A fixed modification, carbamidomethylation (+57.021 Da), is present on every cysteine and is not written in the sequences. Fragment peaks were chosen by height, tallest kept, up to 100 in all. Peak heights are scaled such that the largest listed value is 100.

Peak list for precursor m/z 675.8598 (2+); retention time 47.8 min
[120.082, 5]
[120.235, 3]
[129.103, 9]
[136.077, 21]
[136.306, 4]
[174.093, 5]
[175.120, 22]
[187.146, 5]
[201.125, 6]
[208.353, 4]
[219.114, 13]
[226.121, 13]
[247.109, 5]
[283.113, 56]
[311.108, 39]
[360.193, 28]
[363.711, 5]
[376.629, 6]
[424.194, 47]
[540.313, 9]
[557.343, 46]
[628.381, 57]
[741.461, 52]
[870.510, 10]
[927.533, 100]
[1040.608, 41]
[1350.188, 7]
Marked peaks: 175.120 is y1, 557.343 is y5, 628.381 is y6, 741.461 is y7, 870.510 is y8, 927.533 is y9, 1040.608 is y10, 311.108 is b2, 424.194 is b3, 540.313 is y5-NH3, 247.109 is b2-CH4SO, 360.193 is b3-CH4SO, 283.113 is a2, 136.077 is immonium Y
Call: M(ox)YIGEIAPTALR (confidence 0.99)
PTMs: oxidation on M1
Calculated monoisotopic mass: 1349.7013 Da
Precursor error: +2.8 ppm
Matched intensity: 86%
Cleavages seen: 7 of 11
Protein's organism: Homo sapiens
Precursor neutral mass: 1349.705 Da
Residues the ladder does not order: M1-Y2, P8-L11

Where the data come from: In terms of species, the sample is from Homo sapiens. Fragment ions were generated by HCD.